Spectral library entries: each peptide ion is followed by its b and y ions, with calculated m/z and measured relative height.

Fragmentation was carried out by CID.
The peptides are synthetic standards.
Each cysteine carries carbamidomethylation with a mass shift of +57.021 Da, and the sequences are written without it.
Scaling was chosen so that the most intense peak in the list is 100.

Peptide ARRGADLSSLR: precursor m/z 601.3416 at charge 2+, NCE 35
175.119 4 y1
228.146 3 b2
288.179 2 y5(2+)
288.203 2 y2
314.170 7 b6(2+)
375.235 2 y3
381.211 1 y7(2+)
384.247 7 b3
414.228 2 b8(2+)
441.268 2 b4
457.744 2 b9(2+)
462.267 3 y4
487.773 17 y9(2+)
512.305 5 b5
514.286 13 b10(2+)
565.823 5 y10(2+)
575.351 100 y5
627.332 41 b6
690.378 2 y6
740.416 3 b7
761.415 3 y7
818.437 16 y8
827.448 2 b8
914.480 1 b9
974.538 5 y9
1027.564 11 b10
1130.639 1 y10

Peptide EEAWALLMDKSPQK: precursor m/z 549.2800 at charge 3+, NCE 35
186.616 1 y3(2+)
230.132 1 y4(2+)
259.092 1 b2
275.171 1 y2
294.179 1 y5(2+)
330.130 1 b3
351.693 1 y6(2+)
372.224 1 y3
417.213 4 y7(2+)
459.256 2 y4
473.755 15 y8(2+)
516.209 1 b4
530.297 16 y9(2+)
565.816 100 y10(2+)
587.246 1 b5
587.351 1 y5
594.292 1 b10(2+)
658.855 13 y11(2+)
686.334 1 b12(2+)
694.374 15 y12(2+)
700.330 1 b6
702.378 1 y6
750.364 1 b13(2+)
758.895 1 y13(2+)
813.414 1 b7
833.419 1 y7
946.503 1 y8
1059.482 1 b9
1059.587 1 y9
1130.624 1 y10

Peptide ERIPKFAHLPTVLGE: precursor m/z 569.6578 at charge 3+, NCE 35
200.121 1 b3(2+)
205.082 13 y2
286.151 1 b2
318.166 8 y3
386.229 1 b6(2+)
399.235 1 b3
417.234 1 y4
421.748 1 b7(2+)
433.243 1 y8(2+)
490.277 3 b8(2+)
496.288 4 b4
518.282 1 y5
542.295 1 y10(2+)
546.819 11 b9(2+)
595.346 1 b10(2+)
606.343 1 y11(2+)
615.335 5 y6
624.383 1 b5
645.870 3 b11(2+)
654.869 1 y12(2+)
695.404 47 b12(2+)
711.411 1 y13(2+)
728.419 1 y7
751.946 100 b13(2+)
771.451 4 b6
780.456 74 b14(2+)
789.462 1 y14(2+)
842.488 1 b7
865.478 1 y8
936.515 1 y9
979.547 1 b8
1083.583 1 y10
1092.631 1 b9

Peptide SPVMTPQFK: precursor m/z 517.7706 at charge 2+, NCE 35
147.113 1 y1
185.092 10 b2
260.150 1 y4(2+)
284.160 29 b3
294.181 8 y2
310.674 1 y5(2+)
376.194 1 y6(2+)
415.201 21 b4
422.240 2 y3
425.728 15 y7(2+)
474.255 49 y8(2+)
519.293 1 y4
613.301 1 b6
620.340 81 y5
741.360 4 b7
751.381 100 y6
850.449 49 y7
888.428 6 b8
947.502 1 y8

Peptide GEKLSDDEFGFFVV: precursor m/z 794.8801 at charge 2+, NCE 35
315.166 3 b3
364.223 6 y3
373.172 1 b7(2+)
428.250 4 b4
511.227 1 b9(2+)
511.292 1 y4
515.282 4 b5
568.313 3 y5
613.272 3 b11(2+)
630.309 9 b6
686.806 22 b12(2+)
701.848 1 y12(2+)
715.381 9 y6
736.341 100 b13(2+)
745.336 10 b7
766.369 3 y13(2+)
844.424 4 y7
874.379 16 b8
959.451 3 y8
1021.447 20 b9
1074.478 2 y9
1078.469 5 b10
1161.510 5 y10
1225.537 34 b11
1274.594 5 y11
1372.606 25 b12
1402.689 1 y12
1471.674 1 b13

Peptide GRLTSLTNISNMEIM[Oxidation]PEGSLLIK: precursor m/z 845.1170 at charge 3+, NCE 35
258.150 2 b5(2+)
260.197 3 y2
287.202 2 y5(2+)
327.214 2 b3
365.216 2 b7(2+)
373.281 7 y3
380.234 1 y7(2+)
422.238 5 b8(2+)
428.761 18 y8(2+)
478.780 5 b9(2+)
486.365 3 y4
502.278 13 y9(2+)
515.294 4 b5
522.296 1 b10(2+)
558.820 14 y10(2+)
573.397 5 y5
579.317 4 b11(2+)
623.342 6 y11(2+)
628.378 16 b6
630.419 20 y6
644.838 14 b12(2+)
688.862 15 y12(2+)
709.359 34 b13(2+)
729.425 23 b7
745.883 13 y13(2+)
759.461 29 y7
765.901 49 b14(2+)
789.399 30 y14(2+)
839.419 2 b15(2+)
845.941 1 y15(2+)
856.514 100 y8
887.945 10 b16(2+)
902.963 5 y16(2+)
952.466 8 b17(2+)
953.487 16 y17(2+)
956.552 28 b9
980.977 17 b18(2+)
1003.549 45 y9
1010.029 3 y18(2+)
1024.493 15 b19(2+)
1043.584 10 b10
1053.545 12 y19(2+)
1081.035 15 b20(2+)
1116.633 34 y10
1137.577 33 b21(2+)
1157.627 8 b11
1160.611 6 y21(2+)
1194.119 22 b22(2+)
1238.661 4 y22(2+)
1245.676 17 y11
1288.668 11 b12
1376.716 3 y12
1417.710 6 b13
1490.759 1 y13
1530.794 4 b14
1577.791 2 y14
1677.830 4 b15

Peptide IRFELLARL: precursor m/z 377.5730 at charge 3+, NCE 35
132.102 1 y1
180.124 1 y3(2+)
209.134 1 b3(2+)
236.666 36 y4(2+)
270.192 4 b2
273.655 10 b4(2+)
288.203 5 y2
293.208 12 y5(2+)
330.197 41 b5(2+)
357.729 1 y6(2+)
359.240 100 y3
386.739 27 b6(2+)
417.261 1 b3
422.258 3 b7(2+)
431.263 6 y7(2+)
472.324 62 y4
500.309 6 b8(2+)
509.314 3 y8(2+)
546.303 28 b4
585.408 6 y5
659.388 39 b5
772.472 1 b6

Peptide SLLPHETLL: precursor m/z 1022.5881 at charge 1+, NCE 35
314.207 1 b3
346.234 1 y3
411.260 1 b4
475.276 2 y4
548.319 4 b5
612.335 9 y5
677.362 25 b6
709.388 100 y6
778.409 39 b7
822.472 16 y7
891.493 96 b8
935.556 1 y8